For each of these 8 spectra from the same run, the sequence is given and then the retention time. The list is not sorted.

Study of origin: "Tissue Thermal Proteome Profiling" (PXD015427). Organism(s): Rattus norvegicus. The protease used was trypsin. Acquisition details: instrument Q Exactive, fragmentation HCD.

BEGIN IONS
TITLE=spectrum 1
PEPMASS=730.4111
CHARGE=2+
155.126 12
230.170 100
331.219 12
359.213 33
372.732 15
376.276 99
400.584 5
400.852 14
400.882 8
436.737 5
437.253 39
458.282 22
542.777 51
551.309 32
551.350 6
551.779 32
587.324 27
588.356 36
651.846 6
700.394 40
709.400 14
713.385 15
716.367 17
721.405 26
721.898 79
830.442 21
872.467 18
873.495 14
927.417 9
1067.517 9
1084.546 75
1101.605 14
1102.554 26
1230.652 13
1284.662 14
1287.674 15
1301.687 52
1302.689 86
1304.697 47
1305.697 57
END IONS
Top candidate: [TMT6plex]-EVEERPDK[TMT6plex], confident
Explained peaks: 230.170: cleaved tag; 331.219: a1; 359.213: b1; 372.732: y4(2+); 376.276: y1; 436.737: b5(2+); 437.253: y5(2+); 458.282: b2; 542.777: b7(2+); 551.309: y7(2+); 587.324: b3; 588.356: y3; 716.367: b4; 721.405: p-18(2+); 721.898: p-17(2+); 872.467: b5; 873.495: y5; 1067.517: b7-17; 1084.546: b7; 1101.605: y7
Elution time: 20.0 minutes

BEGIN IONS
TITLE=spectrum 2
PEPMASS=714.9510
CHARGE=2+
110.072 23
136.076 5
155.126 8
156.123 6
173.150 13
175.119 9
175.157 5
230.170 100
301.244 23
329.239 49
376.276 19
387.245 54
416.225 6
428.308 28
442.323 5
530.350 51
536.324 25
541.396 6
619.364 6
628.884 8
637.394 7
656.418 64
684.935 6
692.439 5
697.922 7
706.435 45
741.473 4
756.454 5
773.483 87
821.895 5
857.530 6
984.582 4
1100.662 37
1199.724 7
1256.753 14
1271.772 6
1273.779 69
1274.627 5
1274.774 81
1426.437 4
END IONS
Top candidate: [TMT6plex]-VVLDSRPGK[TMT6plex], probable
Explained peaks: 230.170: cleaved tag; 301.244: a1; 329.239: b1; 376.276: y1; 387.245: y5(2+); 428.308: b2; 530.350: y3; 541.396: b3; 656.418: b4; 706.435: p-17(2+); 756.454: y5-17; 773.483: y5; 1100.662: y8
Elution time: 32.8 minutes

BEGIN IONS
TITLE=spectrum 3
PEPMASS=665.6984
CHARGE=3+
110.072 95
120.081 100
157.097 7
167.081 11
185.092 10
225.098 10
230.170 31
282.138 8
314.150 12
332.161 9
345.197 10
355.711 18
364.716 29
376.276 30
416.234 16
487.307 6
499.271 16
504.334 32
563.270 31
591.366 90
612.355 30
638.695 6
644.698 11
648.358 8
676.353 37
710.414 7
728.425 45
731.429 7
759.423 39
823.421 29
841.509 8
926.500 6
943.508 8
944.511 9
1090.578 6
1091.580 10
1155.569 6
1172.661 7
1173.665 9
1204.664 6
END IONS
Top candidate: [TMT6plex]-DAM[Oxidation]LFPSFIHSQK[TMT6plex], confident
Explained peaks: 110.072: Imm-H; 120.081: Imm-F; 157.097: int PS-28; 167.081: int PS-18; 185.092: int PS; 225.098: int HS; 230.170: cleaved tag; 314.150: int FPS-18; 332.161: int FPS; 345.197: b1; 355.711: y4-18(2+); 364.716: y4(2+); 376.276: y1; 416.234: b2; 487.307: y2-17; 499.271: b3-64; 504.334: y2; 563.270: b3; 591.366: y3; 612.355: b4-64; 648.358: a4; 676.353: b4; 710.414: y4-18; 728.425: y4; 759.423: b5-64; 823.421: b5; 841.509: y5; 943.508: b7-64; 944.511: b7-64+i; 1090.578: b8-64; 1172.661: y8
Elution time: 51.7 minutes

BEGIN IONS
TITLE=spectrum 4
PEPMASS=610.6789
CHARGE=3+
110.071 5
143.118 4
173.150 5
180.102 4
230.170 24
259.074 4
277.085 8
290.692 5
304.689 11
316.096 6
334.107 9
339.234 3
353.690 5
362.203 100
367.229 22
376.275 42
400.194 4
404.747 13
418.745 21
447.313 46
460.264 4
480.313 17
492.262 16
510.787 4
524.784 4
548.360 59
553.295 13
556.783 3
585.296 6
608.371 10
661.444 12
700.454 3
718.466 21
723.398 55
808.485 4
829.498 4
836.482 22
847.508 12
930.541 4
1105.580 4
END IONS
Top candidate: [TMT6plex]-HLQDLM[Oxidation]EGLTAK[TMT6plex], confident
Explained peaks: 110.071: Imm-H; 230.170: cleaved tag; 259.074: int M[Oxidation]E-18; 277.085: int M[Oxidation]E; 304.689: b3(2+); 316.096: int M[Oxidation]EG-18; 334.107: int M[Oxidation]EG; 339.234: a1; 353.690: b4-17(2+); 362.203: b4(2+); 367.229: b1; 376.275: y1; 418.745: b5(2+); 447.313: y2; 480.313: b2; 492.262: b6(2+); 548.360: y3; 556.783: b7(2+); 585.296: b8(2+); 608.371: b3; 661.444: y4; 700.454: y5-18; 718.466: y5; 723.398: b4; 808.485: a5; 829.498: y6-18; 836.482: b5; 847.508: y6; 930.541: y7-64; 1105.580: b8-64
Elution time: 40.6 minutes

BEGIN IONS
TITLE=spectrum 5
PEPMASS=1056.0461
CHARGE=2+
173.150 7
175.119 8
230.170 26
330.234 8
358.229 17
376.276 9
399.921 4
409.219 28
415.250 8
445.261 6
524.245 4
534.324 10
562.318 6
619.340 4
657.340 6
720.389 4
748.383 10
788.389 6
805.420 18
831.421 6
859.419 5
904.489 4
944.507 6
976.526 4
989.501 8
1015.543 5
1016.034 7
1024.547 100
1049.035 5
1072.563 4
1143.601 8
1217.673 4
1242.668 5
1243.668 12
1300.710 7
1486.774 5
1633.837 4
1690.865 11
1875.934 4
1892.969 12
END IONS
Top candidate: [TMT6plex]-QGFGEM[Oxidation]LQAVPLADSFR, confident
Explained peaks: 175.119: y1; 230.170: cleaved tag; 330.234: a1; 358.229: b1; 409.219: y3; 415.250: b2; 524.245: y4; 534.324: a3; 562.318: b3; 619.340: b4; 720.389: a5; 748.383: b5; 788.389: y7-17; 805.420: y7; 831.421: b6-64; 904.489: y8; 944.507: b7-64; 1072.563: b8-64; 1143.601: b9-64; 1242.668: b10-64
Elution time: 56.7 minutes

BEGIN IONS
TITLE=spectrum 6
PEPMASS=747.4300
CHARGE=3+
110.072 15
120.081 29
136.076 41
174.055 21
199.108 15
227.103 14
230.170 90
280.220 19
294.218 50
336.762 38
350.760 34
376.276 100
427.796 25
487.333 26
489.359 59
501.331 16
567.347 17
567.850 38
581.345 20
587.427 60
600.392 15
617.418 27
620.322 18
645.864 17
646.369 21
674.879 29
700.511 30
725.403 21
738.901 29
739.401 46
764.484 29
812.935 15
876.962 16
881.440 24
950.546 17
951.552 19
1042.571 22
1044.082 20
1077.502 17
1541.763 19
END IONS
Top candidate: [TMT6plex]-K[TMT6plex]IPGFC[Carbamidomethyl]EGEFQIK[TMT6plex], confident
Explained peaks: 120.081: Imm-F; 230.170: cleaved tag; 294.218: b1(2+); 350.760: b2(2+); 376.276: y1; 427.796: b4(2+); 489.359: y2; 501.331: b5(2+); 581.345: b6(2+); 587.427: b1; 600.392: y3-17; 617.418: y3; 645.864: b7(2+); 646.369: b7(2+)+i; 700.511: b2; 738.901: b9(2+); 739.401: b9(2+)+i; 764.484: y4; 950.546: y6; 951.552: y6+i
Elution time: 52.8 minutes

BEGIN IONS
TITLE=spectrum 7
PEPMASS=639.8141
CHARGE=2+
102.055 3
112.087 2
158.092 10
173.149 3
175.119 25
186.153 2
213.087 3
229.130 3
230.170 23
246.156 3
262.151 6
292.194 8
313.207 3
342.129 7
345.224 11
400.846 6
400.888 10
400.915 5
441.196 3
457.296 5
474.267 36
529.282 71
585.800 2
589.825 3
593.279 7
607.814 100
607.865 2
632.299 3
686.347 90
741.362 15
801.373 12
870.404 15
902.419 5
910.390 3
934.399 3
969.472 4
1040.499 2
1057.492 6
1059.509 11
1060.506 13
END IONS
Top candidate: [TMT6plex]-M[Oxidation]TDPDEVAR, confident
Explained peaks: 102.055: Imm-E; 112.087: Imm-R-17; 158.092: y1-17; 175.119: y1; 229.130: y2-17; 230.170: cleaved tag; 246.156: y2; 342.129: int PDE; 345.224: y3; 441.196: int PDEV; 474.267: y4; 529.282: b3-64; 593.279: b3; 607.814: p-64(2+); 686.347: y6; 741.362: b5-64; 801.373: y7; 870.404: b6-64; 902.419: y8; 934.399: b6; 969.472: b7-64
Elution time: 19.7 minutes

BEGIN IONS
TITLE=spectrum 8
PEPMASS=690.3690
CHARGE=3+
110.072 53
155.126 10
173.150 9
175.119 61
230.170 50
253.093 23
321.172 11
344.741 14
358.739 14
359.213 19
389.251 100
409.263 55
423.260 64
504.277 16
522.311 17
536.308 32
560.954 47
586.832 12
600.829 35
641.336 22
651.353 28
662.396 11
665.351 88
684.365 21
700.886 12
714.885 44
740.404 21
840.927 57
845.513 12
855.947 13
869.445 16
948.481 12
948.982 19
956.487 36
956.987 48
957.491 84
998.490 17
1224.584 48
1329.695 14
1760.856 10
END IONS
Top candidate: [TMT6plex]-EK[TMT6plex]EPEEEVHDLTR, confident
Explained peaks: 110.072: Imm-H; 175.119: y1; 230.170: cleaved tag; 253.093: int HD; 321.172: y5(2+); 358.739: b2(2+); 359.213: b1; 389.251: y3; 423.260: b3(2+); 504.277: y4; 536.308: b5(2+); 600.829: b6(2+); 641.336: y5; 665.351: b7(2+); 684.365: p-18(3+); 714.885: b8(2+); 740.404: y6; 840.927: b10(2+); 845.513: b3; 855.947: y12(2+); 869.445: y7; 998.490: y8; 1224.584: y10; 1329.695: b7
Elution time: 30.3 minutes